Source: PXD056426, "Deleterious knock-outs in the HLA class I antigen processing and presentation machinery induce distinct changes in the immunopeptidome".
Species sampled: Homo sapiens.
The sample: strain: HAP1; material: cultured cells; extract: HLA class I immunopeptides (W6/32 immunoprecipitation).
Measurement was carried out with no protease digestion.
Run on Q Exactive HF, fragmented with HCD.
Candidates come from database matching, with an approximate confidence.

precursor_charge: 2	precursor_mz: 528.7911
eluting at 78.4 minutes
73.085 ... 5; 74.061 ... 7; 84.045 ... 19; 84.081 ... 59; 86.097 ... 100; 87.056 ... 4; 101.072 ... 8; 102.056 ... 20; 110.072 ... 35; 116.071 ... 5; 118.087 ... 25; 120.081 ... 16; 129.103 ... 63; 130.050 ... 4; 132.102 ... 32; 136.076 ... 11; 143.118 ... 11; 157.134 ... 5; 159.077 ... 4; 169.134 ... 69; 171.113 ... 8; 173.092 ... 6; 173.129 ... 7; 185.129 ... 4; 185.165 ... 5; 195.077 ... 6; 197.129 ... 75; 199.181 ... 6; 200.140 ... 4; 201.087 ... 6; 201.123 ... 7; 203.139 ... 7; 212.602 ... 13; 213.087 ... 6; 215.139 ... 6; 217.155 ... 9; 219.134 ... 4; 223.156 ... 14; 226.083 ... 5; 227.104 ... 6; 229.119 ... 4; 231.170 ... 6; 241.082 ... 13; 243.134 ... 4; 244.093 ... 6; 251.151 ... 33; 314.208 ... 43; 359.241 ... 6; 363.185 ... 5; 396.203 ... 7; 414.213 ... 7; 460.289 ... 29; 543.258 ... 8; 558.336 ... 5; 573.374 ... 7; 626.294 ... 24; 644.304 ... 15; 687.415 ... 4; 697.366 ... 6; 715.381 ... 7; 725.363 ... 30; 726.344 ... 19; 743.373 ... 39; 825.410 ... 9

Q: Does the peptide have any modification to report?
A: No, none.

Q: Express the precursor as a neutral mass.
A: By the relation M = (m/z − 1.00728) × 2, M is 1055.568 Da.

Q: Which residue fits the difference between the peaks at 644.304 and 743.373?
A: Here the gap is 99.069, a match for valine (V) with its residue mass of 99.068.

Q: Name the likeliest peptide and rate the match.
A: HLYETVPVV [very high, 99%]

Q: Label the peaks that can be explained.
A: 74.061 -> imm T; 84.045 -> imm E-H2O; 86.097 -> imm L/I; 102.056 -> imm E; 110.072 -> imm H; 118.087 -> y(1); 136.076 -> imm Y; 217.155 -> y(2); 223.156 -> a(2); 251.151 -> b(2); 314.208 -> y(3); 363.185 -> b(6)-H2O²⁺; 396.203 -> b(3)-H2O; 414.213 -> b(3); 543.258 -> b(4); 626.294 -> b(5)-H2O; 644.304 -> b(5); 715.381 -> a(6); 725.363 -> b(6)-H2O; 743.373 -> b(6)